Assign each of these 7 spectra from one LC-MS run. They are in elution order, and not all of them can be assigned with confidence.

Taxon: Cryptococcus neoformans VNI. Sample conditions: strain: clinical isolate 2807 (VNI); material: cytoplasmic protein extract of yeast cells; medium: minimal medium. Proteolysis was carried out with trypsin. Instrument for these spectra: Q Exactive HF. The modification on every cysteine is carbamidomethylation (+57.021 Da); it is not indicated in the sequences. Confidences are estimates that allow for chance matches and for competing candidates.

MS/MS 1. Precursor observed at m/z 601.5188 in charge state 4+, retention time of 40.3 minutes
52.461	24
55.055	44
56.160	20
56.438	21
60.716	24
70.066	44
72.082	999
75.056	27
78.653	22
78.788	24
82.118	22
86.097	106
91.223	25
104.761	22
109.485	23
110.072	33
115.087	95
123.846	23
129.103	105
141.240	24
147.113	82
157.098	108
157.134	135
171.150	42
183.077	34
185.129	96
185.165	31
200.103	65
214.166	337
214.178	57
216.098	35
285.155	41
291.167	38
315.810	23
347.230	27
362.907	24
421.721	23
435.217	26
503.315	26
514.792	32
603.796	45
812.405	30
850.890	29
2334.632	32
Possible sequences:
- VGDEEHDGCVVVICNGKEDGSK, probability 60%
Peak annotations:
52.461	24	unknown
55.055	44	unknown
56.160	20	unknown
56.438	21	unknown
60.716	24	unknown
70.066	44	unknown
72.082	999	imm. V
75.056	27	unknown
78.653	22	unknown
78.788	24	unknown
82.118	22	unknown
86.097	106	imm. L/I
91.223	25	unknown
104.761	22	unknown
109.485	23	unknown
110.072	33	imm. H
115.087	95	unknown
123.846	23	unknown
129.103	105	a2
141.240	24	unknown
147.113	82	y1
157.098	108	b2
157.134	135	unknown
171.150	42	unknown
183.077	34	unknown
185.129	96	unknown
185.165	31	unknown
200.103	65	unknown
214.166	337	unknown
214.178	57	unknown
216.098	35	unknown
285.155	41	unknown
291.167	38	y3
315.810	23	unknown
347.230	27	unknown
362.907	24	unknown
421.721	23	unknown
435.217	26	unknown
503.315	26	unknown
514.792	32	unknown
603.796	45	y11^2
812.405	30	unknown
850.890	29	unknown
2334.632	32	unknown

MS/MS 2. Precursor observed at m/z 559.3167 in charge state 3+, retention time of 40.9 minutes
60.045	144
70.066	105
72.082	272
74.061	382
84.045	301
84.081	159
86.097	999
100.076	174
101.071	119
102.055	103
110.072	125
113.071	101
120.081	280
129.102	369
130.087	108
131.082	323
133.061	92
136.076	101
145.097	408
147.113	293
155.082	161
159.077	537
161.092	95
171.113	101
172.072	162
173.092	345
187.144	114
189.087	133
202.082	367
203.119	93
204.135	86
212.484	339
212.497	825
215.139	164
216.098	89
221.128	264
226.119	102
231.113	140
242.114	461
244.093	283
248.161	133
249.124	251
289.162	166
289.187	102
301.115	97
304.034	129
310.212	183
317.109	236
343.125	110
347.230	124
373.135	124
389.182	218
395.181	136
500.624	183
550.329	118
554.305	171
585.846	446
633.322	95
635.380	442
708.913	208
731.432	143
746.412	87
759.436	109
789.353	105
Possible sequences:
- ASTFVASVVGKPKDAAK, probability 90%
Modifications: none | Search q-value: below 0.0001
Peak annotations:
60.045	144	imm. S
70.066	105	imm. P
72.082	272	imm. V
74.061	382	y1^2
84.045	301	unknown
84.081	159	imm. K-NH3
86.097	999	unknown
100.076	174	unknown
101.071	119	unknown
102.055	103	unknown
110.072	125	unknown
113.071	101	unknown
120.081	280	imm. F
129.102	369	y1-H2O
130.087	108	y1-NH3
131.082	323	a2
133.061	92	unknown
136.076	101	unknown
145.097	408	y3^2
147.113	293	y1
155.082	161	unknown
159.077	537	b2
161.092	95	unknown
171.113	101	unknown
172.072	162	unknown
173.092	345	unknown
187.144	114	unknown
189.087	133	unknown
202.082	367	unknown
203.119	93	unknown
204.135	86	unknown
212.484	339	unknown
212.497	825	unknown
215.139	164	unknown
216.098	89	unknown
221.128	264	unknown
226.119	102	unknown
231.113	140	unknown
242.114	461	b3-H2O
244.093	283	unknown
248.161	133	unknown
249.124	251	unknown
289.162	166	unknown
289.187	102	y3
301.115	97	unknown
304.034	129	unknown
310.212	183	unknown
317.109	236	unknown
343.125	110	unknown
347.230	124	unknown
373.135	124	unknown
389.182	218	b4-H2O
395.181	136	unknown
500.624	183	unknown
550.329	118	y11^2
554.305	171	unknown
585.846	446	y12^2
633.322	95	unknown
635.380	442	y13^2
708.913	208	y14^2
731.432	143	unknown
746.412	87	unknown
759.436	109	y15^2
789.353	105	unknown

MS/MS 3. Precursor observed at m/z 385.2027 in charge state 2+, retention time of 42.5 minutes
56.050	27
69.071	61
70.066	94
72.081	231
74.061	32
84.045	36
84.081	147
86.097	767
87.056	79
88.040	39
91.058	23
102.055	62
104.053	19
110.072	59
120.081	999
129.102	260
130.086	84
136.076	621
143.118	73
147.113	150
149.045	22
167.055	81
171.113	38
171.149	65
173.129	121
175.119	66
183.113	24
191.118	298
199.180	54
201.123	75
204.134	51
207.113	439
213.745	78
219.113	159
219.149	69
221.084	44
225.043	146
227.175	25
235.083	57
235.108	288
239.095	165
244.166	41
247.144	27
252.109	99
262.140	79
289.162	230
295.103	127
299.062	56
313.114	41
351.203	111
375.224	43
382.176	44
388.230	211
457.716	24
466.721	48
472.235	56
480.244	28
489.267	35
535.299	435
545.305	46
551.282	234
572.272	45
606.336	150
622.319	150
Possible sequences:
- YAFVGGR, probability 99%
Modifications: none | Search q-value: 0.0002
Peak annotations:
56.050	27	unknown
69.071	61	unknown
70.066	94	unknown
72.081	231	imm. V
74.061	32	unknown
84.045	36	unknown
84.081	147	unknown
86.097	767	unknown
87.056	79	unknown
88.040	39	unknown
91.058	23	unknown
102.055	62	unknown
104.053	19	unknown
110.072	59	unknown
120.081	999	imm. F
129.102	260	unknown
130.086	84	unknown
136.076	621	imm. Y
143.118	73	unknown
147.113	150	unknown
149.045	22	unknown
167.055	81	unknown
171.113	38	unknown
171.149	65	unknown
173.129	121	unknown
175.119	66	y1
183.113	24	unknown
191.118	298	AF-CO internal
199.180	54	unknown
201.123	75	unknown
204.134	51	unknown
207.113	439	a2
213.745	78	unknown
219.113	159	AF internal
219.149	69	FV-CO internal
221.084	44	unknown
225.043	146	unknown
227.175	25	unknown
235.083	57	unknown
235.108	288	b2
239.095	165	unknown
244.166	41	unknown
247.144	27	FV internal
252.109	99	unknown
262.140	79	unknown
289.162	230	y3
295.103	127	unknown
299.062	56	unknown
313.114	41	unknown
351.203	111	unknown
375.224	43	unknown
382.176	44	b3
388.230	211	y4
457.716	24	unknown
466.721	48	unknown
472.235	56	unknown
480.244	28	unknown
489.267	35	unknown
535.299	435	y5
545.305	46	unknown
551.282	234	unknown
572.272	45	unknown
606.336	150	y6
622.319	150	unknown

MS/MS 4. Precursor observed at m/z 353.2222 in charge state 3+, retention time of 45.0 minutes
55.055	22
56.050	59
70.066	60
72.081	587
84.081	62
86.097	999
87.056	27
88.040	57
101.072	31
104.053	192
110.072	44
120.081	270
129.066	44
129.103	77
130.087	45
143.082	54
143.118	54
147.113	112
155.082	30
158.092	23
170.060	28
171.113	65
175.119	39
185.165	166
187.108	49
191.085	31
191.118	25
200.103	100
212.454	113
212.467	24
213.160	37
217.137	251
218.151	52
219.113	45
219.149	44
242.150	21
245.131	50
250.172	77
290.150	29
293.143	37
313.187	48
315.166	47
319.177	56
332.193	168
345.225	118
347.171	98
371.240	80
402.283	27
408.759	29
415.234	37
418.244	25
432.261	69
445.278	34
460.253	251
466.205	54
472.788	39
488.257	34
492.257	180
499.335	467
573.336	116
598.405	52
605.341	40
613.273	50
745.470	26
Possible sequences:
- LGAAFVPVRK, probability 99%
Modifications: none | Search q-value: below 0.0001
Peak annotations:
55.055	22	unknown
56.050	59	unknown
70.066	60	imm. P
72.081	587	imm. V
84.081	62	imm. K-NH3
86.097	999	imm. L/I
87.056	27	unknown
88.040	57	unknown
101.072	31	GA-CO internal
104.053	192	unknown
110.072	44	unknown
120.081	270	imm. F
129.066	44	GA internal
129.103	77	y1-H2O
130.087	45	y1-NH3
143.082	54	AA internal
143.118	54	a2
147.113	112	y1
155.082	30	unknown
158.092	23	unknown
170.060	28	unknown
171.113	65	b2
175.119	39	unknown
185.165	166	unknown
187.108	49	unknown
191.085	31	unknown
191.118	25	AF-CO internal
200.103	100	GAA internal
212.454	113	unknown
212.467	24	unknown
213.160	37	unknown
217.137	251	unknown
218.151	52	unknown
219.113	45	AF internal
219.149	44	unknown
242.150	21	b3
245.131	50	unknown
250.172	77	y4^2
290.150	29	AAF internal
293.143	37	unknown
313.187	48	b4
315.166	47	unknown
319.177	56	unknown
332.193	168	unknown
345.225	118	unknown
347.171	98	GAAF internal
371.240	80	unknown
402.283	27	y3
408.759	29	y7^2
415.234	37	AFVP internal
418.244	25	unknown
432.261	69	a5
445.278	34	unknown
460.253	251	b5
466.205	54	unknown
472.788	39	y9^2
488.257	34	unknown
492.257	180	unknown
499.335	467	y4
573.336	116	unknown
598.405	52	y5
605.341	40	unknown
613.273	50	unknown
745.470	26	y6
Probable second peptide in the scan: DVHNFLNAK, charge 3, m/z 353.19; its peaks: y2 218.151, y3 332.193, y4 445.278, b4 466.205, b5 613.273

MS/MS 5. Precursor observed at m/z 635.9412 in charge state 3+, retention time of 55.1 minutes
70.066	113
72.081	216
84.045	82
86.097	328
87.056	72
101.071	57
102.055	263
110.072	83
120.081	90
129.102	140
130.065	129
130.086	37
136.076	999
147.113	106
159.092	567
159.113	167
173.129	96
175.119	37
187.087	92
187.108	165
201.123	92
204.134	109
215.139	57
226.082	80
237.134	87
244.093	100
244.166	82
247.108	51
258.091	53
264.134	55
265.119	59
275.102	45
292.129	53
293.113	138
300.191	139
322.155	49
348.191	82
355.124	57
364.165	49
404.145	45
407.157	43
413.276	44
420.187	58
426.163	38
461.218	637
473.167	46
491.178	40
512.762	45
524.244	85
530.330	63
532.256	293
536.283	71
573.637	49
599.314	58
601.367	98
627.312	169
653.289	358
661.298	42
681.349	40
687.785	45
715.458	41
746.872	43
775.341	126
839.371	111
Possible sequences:
- HVDTAEWYENEAPCGK, probability 99%
Modifications: only the fixed ones | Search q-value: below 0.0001
Peak annotations:
70.066	113	imm. P
72.081	216	imm. V
84.045	82	imm. E-H2O
86.097	328	unknown
87.056	72	imm. N
101.071	57	unknown
102.055	263	imm. E
110.072	83	imm. H
120.081	90	unknown
129.102	140	y1-H2O
130.065	129	unknown
130.086	37	y1-NH3
136.076	999	imm. Y
147.113	106	y1
159.092	567	imm. W
159.113	167	unknown
173.129	96	unknown
175.119	37	unknown
187.087	92	unknown
187.108	165	y2-NH3
201.123	92	unknown
204.134	109	y2
215.139	57	unknown
226.082	80	EN-H2O internal
237.134	87	b2
244.093	100	EN internal
244.166	82	unknown
247.108	51	unknown
258.091	53	PC internal
264.134	55	unknown
265.119	59	YE-CO internal
275.102	45	YE-H2O internal
292.129	53	unknown
293.113	138	YE internal
300.191	139	unknown
322.155	49	unknown
348.191	82	unknown
355.124	57	unknown
364.165	49	y3
404.145	45	unknown
407.157	43	YEN internal
413.276	44	unknown
420.187	58	b7^2
426.163	38	unknown
461.218	637	y4
473.167	46	unknown
491.178	40	unknown
512.762	45	unknown
524.244	85	b5
530.330	63	unknown
532.256	293	y5
536.283	71	unknown
573.637	49	unknown
599.314	58	unknown
601.367	98	unknown
627.312	169	unknown
653.289	358	b6
661.298	42	y6
681.349	40	unknown
687.785	45	b11^2
715.458	41	unknown
746.872	43	unknown
775.341	126	y7
839.371	111	b7

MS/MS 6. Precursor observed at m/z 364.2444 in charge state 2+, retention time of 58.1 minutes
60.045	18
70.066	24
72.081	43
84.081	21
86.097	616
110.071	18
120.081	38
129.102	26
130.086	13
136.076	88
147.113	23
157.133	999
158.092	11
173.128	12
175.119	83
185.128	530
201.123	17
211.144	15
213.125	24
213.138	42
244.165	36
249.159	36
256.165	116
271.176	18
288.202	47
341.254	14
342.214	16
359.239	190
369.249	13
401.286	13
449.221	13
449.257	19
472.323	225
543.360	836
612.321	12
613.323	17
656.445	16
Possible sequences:
- ALALAIR, probability 99%
Modifications: none | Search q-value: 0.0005
Peak annotations:
60.045	18	unknown
70.066	24	unknown
72.081	43	unknown
84.081	21	unknown
86.097	616	imm. L/I
110.071	18	unknown
120.081	38	unknown
129.102	26	unknown
130.086	13	unknown
136.076	88	unknown
147.113	23	unknown
157.133	999	a2
158.092	11	y1-NH3
173.128	12	unknown
175.119	83	y1
185.128	530	b2
201.123	17	unknown
211.144	15	unknown
213.125	24	unknown
213.138	42	unknown
244.165	36	unknown
249.159	36	unknown
256.165	116	b3
271.176	18	y2-NH3
288.202	47	y2
341.254	14	a4
342.214	16	y3-NH3
359.239	190	y3
369.249	13	b4
401.286	13	unknown
449.221	13	unknown
449.257	19	unknown
472.323	225	y4
543.360	836	y5
612.321	12	unknown
613.323	17	unknown
656.445	16	y6

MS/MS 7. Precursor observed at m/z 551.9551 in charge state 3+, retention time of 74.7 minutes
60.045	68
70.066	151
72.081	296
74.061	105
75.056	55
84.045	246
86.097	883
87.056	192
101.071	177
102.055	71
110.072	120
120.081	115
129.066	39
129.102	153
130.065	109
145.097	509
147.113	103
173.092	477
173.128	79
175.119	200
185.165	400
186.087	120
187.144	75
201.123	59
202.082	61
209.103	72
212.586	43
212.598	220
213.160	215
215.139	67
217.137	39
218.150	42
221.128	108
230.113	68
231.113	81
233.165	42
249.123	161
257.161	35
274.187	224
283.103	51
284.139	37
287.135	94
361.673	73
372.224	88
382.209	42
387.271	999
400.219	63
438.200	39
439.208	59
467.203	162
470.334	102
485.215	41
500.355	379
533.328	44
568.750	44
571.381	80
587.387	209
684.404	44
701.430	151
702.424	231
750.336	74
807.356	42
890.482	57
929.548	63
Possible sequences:
- EFAHPWGQNSIIVR, probability 99%
Modifications: none | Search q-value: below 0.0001
Peak annotations:
60.045	68	imm. S
70.066	151	imm. P
72.081	296	imm. V
74.061	105	unknown
75.056	55	unknown
84.045	246	imm. E-H2O
86.097	883	imm. L/I
87.056	192	imm. N
101.071	177	imm. Q
102.055	71	a1
110.072	120	imm. H
120.081	115	imm. F
129.066	39	unknown
129.102	153	unknown
130.065	109	unknown
145.097	509	unknown
147.113	103	unknown
173.092	477	unknown
173.128	79	SI-CO internal
175.119	200	y1
185.165	400	IV-CO internal
186.087	120	GQ internal
187.144	75	unknown
201.123	59	SI internal
202.082	61	NS internal
209.103	72	AH internal
212.586	43	unknown
212.598	220	unknown
213.160	215	IV internal
215.139	67	unknown
217.137	39	unknown
218.150	42	unknown
221.128	108	unknown
230.113	68	unknown
231.113	81	unknown
233.165	42	unknown
249.123	161	a2
257.161	35	y2-NH3
274.187	224	y2
283.103	51	unknown
284.139	37	PW internal
287.135	94	unknown
361.673	73	unknown
372.224	88	unknown
382.209	42	unknown
387.271	999	y3
400.219	63	unknown
438.200	39	unknown
439.208	59	unknown
467.203	162	b4-H2O
470.334	102	unknown
485.215	41	b4
500.355	379	y4
533.328	44	unknown
568.750	44	b10-H2O^2
571.381	80	unknown
587.387	209	y5
684.404	44	y6-NH3
701.430	151	y6
702.424	231	unknown
750.336	74	b6-H2O
807.356	42	b7-H2O
890.482	57	unknown
929.548	63	unknown